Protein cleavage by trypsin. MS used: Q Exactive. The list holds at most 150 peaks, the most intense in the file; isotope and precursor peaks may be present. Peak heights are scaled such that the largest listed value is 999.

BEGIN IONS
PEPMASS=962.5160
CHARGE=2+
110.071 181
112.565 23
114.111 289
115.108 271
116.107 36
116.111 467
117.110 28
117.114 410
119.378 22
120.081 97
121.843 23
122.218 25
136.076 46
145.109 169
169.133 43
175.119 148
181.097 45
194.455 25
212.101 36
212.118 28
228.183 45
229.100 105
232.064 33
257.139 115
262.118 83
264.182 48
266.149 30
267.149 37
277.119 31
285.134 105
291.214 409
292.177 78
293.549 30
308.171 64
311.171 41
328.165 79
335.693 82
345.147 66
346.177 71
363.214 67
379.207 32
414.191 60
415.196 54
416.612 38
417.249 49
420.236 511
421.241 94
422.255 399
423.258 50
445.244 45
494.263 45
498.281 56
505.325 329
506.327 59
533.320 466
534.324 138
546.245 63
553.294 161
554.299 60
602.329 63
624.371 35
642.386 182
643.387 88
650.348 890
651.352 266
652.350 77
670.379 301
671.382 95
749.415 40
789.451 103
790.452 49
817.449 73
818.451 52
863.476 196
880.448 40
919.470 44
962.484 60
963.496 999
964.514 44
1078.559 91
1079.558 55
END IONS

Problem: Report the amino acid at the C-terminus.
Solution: K (lysine).

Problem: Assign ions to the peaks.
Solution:
291.214	y1
422.255	y2
553.294	y3
650.348	y4
749.415	y5
292.177	b1
363.214	b2
420.236	b3
533.320	b4
670.379	b5
817.449	b6
964.514	b7
1078.559	b8
264.182	a1
505.325	a4
642.386	a5
789.451	a6
212.101	internal-NP
229.100	internal-PM
257.139	internal-HF-28
262.118	internal-FN
285.134	internal-HF
308.171	internal-GLH
311.171	internal-NPV
379.207	internal-AGLH
546.245	internal-HFFN
110.071	imm H
120.081	imm F
145.109	cleaved tag
114.111	tag reporter
115.108	tag reporter
116.107	tag reporter
116.111	tag reporter
117.110	tag reporter
117.114	tag reporter
421.241	b3 isotope
423.258	y2 isotope
506.327	a4 isotope
534.324	b4 isotope
554.299	y3 isotope
643.387	a5 isotope
651.352	y4 isotope
652.350	y4 2nd isotope
671.382	b5 isotope
790.452	a6 isotope
818.451	b6 isotope
1079.558	b8 isotope

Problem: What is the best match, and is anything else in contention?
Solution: (itraq4)-FAGLHFFNPVPMMK(itraq4), probability 99%